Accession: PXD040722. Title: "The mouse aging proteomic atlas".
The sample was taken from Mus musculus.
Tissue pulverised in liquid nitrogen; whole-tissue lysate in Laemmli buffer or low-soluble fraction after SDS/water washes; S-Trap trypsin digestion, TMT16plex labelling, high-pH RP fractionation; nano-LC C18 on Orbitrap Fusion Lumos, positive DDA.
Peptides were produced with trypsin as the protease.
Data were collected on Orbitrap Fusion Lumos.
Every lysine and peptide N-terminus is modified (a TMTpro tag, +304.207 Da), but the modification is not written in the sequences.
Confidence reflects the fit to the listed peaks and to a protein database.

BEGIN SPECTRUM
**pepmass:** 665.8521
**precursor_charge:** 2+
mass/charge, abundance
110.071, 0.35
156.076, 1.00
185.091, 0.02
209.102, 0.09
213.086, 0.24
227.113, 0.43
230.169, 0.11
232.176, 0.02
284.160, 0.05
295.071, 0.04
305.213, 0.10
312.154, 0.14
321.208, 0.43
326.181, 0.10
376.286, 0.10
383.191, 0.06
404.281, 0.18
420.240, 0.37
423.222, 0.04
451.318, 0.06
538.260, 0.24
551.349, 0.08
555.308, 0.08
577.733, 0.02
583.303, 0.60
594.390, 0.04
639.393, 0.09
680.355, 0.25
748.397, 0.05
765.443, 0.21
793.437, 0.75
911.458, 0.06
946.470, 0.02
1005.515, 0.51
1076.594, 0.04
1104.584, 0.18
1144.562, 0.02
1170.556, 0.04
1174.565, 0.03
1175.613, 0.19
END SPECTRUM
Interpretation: DYPLPDVAH
Chance of being right: 0.99
Next best: nothing close
Molecular formula: C55[13C]7H92N12[15N]2O18
Theoretical neutral mass: 1329.6890 Da
Mass error: +0.5 ppm
Share of listed intensity explained: 82%
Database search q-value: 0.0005
Protein match: Cytochrome c oxidase subunit 4 isoform 1, mitochondrial (Cox4i1, P19783)
Measured neutral mass: 1329.690 Da
Peak annotations: y1 at 156.08 | y2 at 227.11 | y3 at 326.18 | y5 at 538.26 | y7 at 748.40 | y8 at 911.46 | b1 at 420.24 | b2 at 583.30 | b3 at 680.36 | b4 at 793.44 | b6 at 1005.52 | b7 at 1104.58 | b8 at 1175.61 | y2-H2O at 209.10 | a2 at 555.31 | a4 at 765.44 | a7 at 1076.59 | internal PD-CO at 185.09 | internal PD at 213.09 | internal PDV at 312.15 | internal PDVA at 383.19 | internal PLPD at 423.22 | imm H at 110.07 | cleaved tag at 305.21